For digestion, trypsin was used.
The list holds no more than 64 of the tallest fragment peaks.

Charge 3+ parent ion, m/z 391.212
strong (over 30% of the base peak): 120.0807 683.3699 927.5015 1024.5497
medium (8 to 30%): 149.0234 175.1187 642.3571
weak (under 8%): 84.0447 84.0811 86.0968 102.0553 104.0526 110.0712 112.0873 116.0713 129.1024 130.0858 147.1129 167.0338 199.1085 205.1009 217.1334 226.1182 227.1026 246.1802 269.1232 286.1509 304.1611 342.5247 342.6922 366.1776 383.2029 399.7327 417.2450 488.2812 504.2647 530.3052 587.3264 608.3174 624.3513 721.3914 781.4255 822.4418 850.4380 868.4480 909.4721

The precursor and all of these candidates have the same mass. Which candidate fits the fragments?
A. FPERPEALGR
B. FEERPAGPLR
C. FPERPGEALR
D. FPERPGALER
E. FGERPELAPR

D, that is, FPERPGALER. Match counts for b and y ions: 5 for A, 2 for B, 6 for C, 8 for D and 3 for E.

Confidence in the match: secure, 99%
Peak annotations: imm E-H2O at 84.0447; imm L/I at 86.0968; imm E at 102.0553; imm R-NH3 at 112.0873; imm F at 120.0807; y1+ at 175.1187; int. PE-CO at 199.1085; a2+ at 217.1334; int. PGA at 226.1182; int. PE at 227.1026; y2-H2O+ at 286.1509; y2+ at 304.1611; int. PER at 383.2029; y7++ at 399.7327; y3+ at 417.2450; y4+ at 488.2812; y9-NH3++ at 504.2647; int. PERPGA at 608.3174; y6-H2O+ at 624.3513; y6+ at 642.3571; y7-NH3+ at 781.4255; y8+ at 927.5015; y9+ at 1024.5497